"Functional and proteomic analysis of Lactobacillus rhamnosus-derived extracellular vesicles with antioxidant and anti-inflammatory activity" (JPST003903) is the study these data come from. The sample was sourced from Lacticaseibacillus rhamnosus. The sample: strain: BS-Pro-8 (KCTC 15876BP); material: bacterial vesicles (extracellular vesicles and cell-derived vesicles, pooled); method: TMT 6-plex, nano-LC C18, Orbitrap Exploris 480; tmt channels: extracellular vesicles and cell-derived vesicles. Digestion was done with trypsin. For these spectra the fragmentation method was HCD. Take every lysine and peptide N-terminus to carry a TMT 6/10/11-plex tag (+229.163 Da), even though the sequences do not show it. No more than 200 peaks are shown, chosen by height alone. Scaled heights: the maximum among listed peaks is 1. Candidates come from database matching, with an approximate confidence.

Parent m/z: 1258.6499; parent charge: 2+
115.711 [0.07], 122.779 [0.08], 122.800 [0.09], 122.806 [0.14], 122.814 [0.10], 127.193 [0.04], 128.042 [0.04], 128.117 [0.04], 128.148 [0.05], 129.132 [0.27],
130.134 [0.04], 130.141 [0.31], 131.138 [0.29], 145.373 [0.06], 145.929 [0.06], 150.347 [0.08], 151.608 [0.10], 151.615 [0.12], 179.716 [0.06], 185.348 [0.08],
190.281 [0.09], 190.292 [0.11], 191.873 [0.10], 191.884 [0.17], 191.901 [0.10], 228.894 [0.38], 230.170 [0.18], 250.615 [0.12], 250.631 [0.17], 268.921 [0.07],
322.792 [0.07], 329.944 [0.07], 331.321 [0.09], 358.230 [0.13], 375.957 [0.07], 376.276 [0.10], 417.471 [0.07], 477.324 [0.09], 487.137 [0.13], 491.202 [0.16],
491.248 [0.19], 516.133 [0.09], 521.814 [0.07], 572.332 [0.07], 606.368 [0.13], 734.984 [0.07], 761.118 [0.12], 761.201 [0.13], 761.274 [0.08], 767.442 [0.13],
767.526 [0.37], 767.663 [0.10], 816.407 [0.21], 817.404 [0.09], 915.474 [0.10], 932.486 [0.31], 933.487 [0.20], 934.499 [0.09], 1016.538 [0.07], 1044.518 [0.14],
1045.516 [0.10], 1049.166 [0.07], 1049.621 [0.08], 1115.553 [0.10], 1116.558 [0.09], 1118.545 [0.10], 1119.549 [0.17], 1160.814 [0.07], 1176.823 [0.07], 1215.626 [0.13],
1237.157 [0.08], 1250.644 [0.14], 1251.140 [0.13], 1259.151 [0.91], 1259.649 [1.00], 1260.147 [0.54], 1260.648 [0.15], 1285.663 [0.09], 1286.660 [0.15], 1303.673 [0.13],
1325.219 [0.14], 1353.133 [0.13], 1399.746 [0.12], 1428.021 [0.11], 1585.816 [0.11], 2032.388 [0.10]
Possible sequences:
1. QAGNTDVEAVALGEPNDETK 99%
Formula: C100[13C]8H176N26[15N]2O40
Calculated mass: 2515.2808 Da
Precursor error: +1.8 ppm
Share of listed intensity explained: 25%
Bonds covered: 11 of 19
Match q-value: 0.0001
Stretches of unproven order: A2-D6, V10-A11, G13-E14, P15-D17
Matched peaks:
reporter ion	129.132
reporter ion	130.134
reporter ion	130.141
reporter ion	131.138
cleaved tag	230.170
b1	358.230
y1	376.276
y2	477.324
y3	606.368
b6	816.407
b6 13C	817.404
b7	915.474
y6	932.486
y6 13C	933.487
b8	1044.518
b8 13C	1045.516
b9	1115.553
b9 13C	1116.558
y8	1118.545
b11	1285.663